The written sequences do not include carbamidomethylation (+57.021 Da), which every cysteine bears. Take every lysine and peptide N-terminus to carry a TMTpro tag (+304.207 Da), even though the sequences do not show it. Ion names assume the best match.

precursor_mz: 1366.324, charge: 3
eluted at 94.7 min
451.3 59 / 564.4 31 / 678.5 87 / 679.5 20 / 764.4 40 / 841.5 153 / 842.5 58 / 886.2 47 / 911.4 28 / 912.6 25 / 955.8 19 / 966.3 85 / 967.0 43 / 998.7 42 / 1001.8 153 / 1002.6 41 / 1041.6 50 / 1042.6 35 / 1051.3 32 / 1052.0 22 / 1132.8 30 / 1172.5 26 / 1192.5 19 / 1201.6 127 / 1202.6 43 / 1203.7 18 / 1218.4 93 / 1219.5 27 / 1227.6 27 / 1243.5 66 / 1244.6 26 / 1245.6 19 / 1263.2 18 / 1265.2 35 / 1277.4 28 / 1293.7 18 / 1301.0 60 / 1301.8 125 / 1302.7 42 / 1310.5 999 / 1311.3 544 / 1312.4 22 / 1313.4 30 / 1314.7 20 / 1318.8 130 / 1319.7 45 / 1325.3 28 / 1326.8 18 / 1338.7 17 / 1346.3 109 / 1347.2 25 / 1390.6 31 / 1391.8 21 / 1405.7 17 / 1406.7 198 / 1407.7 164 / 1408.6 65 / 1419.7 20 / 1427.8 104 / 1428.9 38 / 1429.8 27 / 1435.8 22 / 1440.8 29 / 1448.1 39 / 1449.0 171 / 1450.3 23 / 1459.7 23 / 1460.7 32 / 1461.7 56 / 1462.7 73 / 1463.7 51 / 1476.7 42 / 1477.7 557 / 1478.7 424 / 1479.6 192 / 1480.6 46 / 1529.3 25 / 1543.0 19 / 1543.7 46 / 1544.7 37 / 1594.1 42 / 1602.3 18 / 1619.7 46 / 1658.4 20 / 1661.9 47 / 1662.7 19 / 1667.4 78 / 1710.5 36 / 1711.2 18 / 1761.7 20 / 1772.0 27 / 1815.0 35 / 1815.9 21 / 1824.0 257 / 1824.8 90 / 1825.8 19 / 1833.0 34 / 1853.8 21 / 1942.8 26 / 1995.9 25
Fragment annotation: 564.4 is y(2) +LK; 678.5 is y(3) +N; 841.5 is y(4) +Y; 1041.6 is y(6) +SI; 1201.6 is y(7) +C; 1314.7 is y(8) +I; 1772.0 is y(13); 1001.8 is y(15)^2+ +AC; 1218.4 is y(19)^2+; 1310.5 is y(21)^2+ +PS; 1346.3 is y(22)^2+ +A; 1427.8 is y(23)^2+ +Y; 1667.4 is y(27)^2+; 764.4 is b(4); 911.4 is b(5) +M[Oxidation]; 1172.5 is b(7) +TC; 1243.5 is b(8) +A; 1406.7 is b(9) +Y; 1477.7 is b(10) +A; 1661.9 is b(12) +PS; 1833.0 is b(14) +GN; 1995.9 is b(15) +Y; 1449.0 is b(24)^2+; 1710.5 is b(28)^2+; 1824.0 is b(30)^2+ +NL; 1301.8 is y(21)-H2O^2+; 1459.7 is b(10)-H2O; 1619.7 is b(27)-H2O^2+; 679.5 is y(3) isotope; 842.5 is y(4) isotope; 1202.6 is y(7) isotope; 1244.6 is b(8) isotope; 1407.7 is b(9) isotope; 1478.7 is b(10) isotope; 1662.7 is b(12) isotope
Ranking:
  SSWVM[Oxidation]TCAYAPSGNYVACGGLDN[Deamidated]ICSIYNLK, 60%
  SSWVM[Oxidation]TCAYAPSGNYVACGGLDNICSIYNLK via the M+1 peak, 10%
  SSWVM[Oxidation]TCAYAPSGN[Deamidated]YVACGGLDNICSIYNLK, 5%
Measured neutral mass: 4095.950 Da

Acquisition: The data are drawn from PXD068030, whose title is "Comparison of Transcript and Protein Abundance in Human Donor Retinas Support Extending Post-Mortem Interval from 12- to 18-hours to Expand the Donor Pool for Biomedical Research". Biological source: Homo sapiens. Conditions of this sample: material: retina (macular punch inferior to fovea); mixed in multiplex: post-mortem interval 12 h and 18 h, 7 donors; fraction: high pH fraction 33% acetonitrile. Proteins were proteolysed with trypsin. Fragmentation by CID; spectra measured on Orbitrap Eclipse. Fragment m/z values are accurate only to about 0.5.